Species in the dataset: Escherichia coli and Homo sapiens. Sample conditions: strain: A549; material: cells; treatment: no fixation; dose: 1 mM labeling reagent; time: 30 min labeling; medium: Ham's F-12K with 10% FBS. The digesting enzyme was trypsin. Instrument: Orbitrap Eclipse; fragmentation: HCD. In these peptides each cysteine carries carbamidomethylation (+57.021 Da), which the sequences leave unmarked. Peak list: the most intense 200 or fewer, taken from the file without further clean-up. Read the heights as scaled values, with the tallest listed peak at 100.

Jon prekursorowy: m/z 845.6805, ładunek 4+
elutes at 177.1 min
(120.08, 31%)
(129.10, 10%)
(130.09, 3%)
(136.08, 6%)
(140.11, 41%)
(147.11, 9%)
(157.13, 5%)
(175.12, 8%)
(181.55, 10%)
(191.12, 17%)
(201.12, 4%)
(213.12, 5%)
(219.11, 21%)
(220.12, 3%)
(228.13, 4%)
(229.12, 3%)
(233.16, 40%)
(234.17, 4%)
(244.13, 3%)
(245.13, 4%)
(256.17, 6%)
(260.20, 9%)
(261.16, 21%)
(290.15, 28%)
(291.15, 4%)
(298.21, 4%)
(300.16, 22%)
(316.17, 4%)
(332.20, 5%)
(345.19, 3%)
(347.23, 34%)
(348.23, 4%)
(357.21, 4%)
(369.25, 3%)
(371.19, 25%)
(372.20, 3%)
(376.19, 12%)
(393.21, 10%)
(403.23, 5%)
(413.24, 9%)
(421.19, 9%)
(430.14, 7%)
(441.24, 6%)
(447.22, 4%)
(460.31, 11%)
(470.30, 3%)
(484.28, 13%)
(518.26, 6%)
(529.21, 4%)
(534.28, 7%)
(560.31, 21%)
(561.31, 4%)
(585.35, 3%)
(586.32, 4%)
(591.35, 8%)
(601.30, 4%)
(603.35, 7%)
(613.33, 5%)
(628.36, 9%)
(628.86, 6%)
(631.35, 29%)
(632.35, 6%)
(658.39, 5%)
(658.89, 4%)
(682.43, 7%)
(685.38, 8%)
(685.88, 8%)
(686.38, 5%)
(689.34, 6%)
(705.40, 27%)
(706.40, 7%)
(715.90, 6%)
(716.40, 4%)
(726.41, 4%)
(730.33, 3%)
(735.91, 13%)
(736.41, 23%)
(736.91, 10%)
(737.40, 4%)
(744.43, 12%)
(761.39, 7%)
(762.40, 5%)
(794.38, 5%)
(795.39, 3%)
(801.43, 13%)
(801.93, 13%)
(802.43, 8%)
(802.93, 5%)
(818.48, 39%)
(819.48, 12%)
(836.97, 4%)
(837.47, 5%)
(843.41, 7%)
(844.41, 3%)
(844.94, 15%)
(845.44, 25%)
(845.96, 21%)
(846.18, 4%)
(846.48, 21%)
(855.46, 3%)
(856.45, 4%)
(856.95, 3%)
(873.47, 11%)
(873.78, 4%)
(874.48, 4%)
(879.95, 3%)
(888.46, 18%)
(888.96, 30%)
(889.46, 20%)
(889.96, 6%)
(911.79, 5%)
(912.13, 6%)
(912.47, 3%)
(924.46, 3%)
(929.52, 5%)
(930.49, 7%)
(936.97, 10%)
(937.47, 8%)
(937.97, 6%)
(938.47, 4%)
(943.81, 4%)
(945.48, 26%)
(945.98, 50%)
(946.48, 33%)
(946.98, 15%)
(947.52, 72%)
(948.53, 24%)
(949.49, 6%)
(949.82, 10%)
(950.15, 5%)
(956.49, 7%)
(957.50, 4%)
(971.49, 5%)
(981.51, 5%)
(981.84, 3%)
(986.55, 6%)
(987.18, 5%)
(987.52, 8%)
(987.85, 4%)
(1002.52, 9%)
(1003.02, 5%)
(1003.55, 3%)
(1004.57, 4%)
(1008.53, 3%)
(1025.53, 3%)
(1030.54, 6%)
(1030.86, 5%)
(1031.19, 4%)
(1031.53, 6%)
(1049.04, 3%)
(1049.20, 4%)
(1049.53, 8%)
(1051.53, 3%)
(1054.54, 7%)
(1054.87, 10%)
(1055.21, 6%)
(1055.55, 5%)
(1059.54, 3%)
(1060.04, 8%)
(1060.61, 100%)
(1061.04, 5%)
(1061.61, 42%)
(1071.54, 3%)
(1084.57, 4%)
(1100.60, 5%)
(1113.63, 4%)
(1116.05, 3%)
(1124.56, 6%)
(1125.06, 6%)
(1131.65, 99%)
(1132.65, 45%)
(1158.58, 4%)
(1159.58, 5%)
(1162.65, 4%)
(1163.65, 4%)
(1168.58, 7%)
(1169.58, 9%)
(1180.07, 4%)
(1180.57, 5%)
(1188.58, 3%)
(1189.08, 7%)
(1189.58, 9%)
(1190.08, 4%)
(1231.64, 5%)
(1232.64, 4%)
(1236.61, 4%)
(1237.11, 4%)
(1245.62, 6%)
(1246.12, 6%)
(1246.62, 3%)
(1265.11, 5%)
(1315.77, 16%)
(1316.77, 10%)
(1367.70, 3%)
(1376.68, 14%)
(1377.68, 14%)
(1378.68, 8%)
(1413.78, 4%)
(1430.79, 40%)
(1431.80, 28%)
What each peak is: 175.12 [y1] | 682.43 [y6] | 628.36 [y12^2+] | 685.38 [y13^2+] | 735.91 [y14^2+] | 801.43 [y15^2+] | 888.46 [y17^2+] | 945.98 [y18^2+] | 1002.52 [y19^2+] | 1060.04 [y20^2+] | 1124.56 [y21^2+] | 1189.08 [y22^2+] | 1245.62 [y23^2+] | 911.79 [y25^3+] | 949.49 [y26^3+] | 987.18 [y27^3+] | 1054.54 [y29^3+] | 219.11 [b2] | 290.15 [b3] | 421.19 [b4] | 534.28 [b5] | 1376.68 [b12] | 879.95 [y17-17^2+] | 936.97 [y18-18^2+] | 1051.53 [y20-17^2+] | 1116.05 [y21-17^2+] | 1180.07 [y22-18^2+] | 1236.61 [y23-18^2+] | 873.47 [b8-17] | 986.55 [b9-17] | 794.38 [b14-17^2+] | 191.12 [a2] | 244.13 [TAA internal] | 316.17 [AMI internal] | 357.21 [IDK internal] | 470.30 [IIDK internal] | 120.08 [Imm-F] | 220.12 [b2 iso1] | 291.15 [b3 iso1] | 628.86 [y12^2+ iso1] | 685.88 [y13^2+ iso1] | 686.38 [y13^2+ iso2] | 736.41 [y14^2+ iso1] | 736.91 [y14^2+ iso2] | 737.40 [y14^2+ iso3] | 801.93 [y15^2+ iso1] | 802.43 [y15^2+ iso2] | 802.93 [y15^2+ iso3] | 874.48 [b8-17 iso1] | 888.96 [y17^2+ iso1] | 889.46 [y17^2+ iso2] | 889.96 [y17^2+ iso3] | 912.13 [y25^3+ iso1] | 912.47 [y25^3+ iso2] | 937.47 [y18-18^2+ iso1] | 937.97 [y18-18^2+ iso2] | 938.47 [y18-18^2+ iso3] | 946.48 [y18^2+ iso1] | 946.98 [y18^2+ iso2] | 949.82 [y26^3+ iso1] | 950.15 [y26^3+ iso2] | 987.52 [y27^3+ iso1] | 987.85 [y27^3+ iso2] | 1003.02 [y19^2+ iso1] | 1054.87 [y29^3+ iso1] | 1055.21 [y29^3+ iso2] | 1055.55 [y29^3+ iso3] | 1125.06 [y21^2+ iso1] | 1180.57 [y22-18^2+ iso1] | 1189.58 [y22^2+ iso1] | 1190.08 [y22^2+ iso2] | 1237.11 [y23-18^2+ iso1] | 1246.12 [y23^2+ iso1] | 1246.62 [y23^2+ iso2] | 1377.68 [b12 iso1] | 1378.68 [b12 iso2]
Suggested sequence: AFAMIIDKLEEDIN[Deamidated]SSMTNSTAASRPPVTLR [60%]; AFAMIIDKLEEDINSSMTNSTAASRPPVTLR with an M+1 precursor [30%]
From protein: Poly(rC)-binding protein 1 (PCBP1, Q15365) | Protein positions: 71-101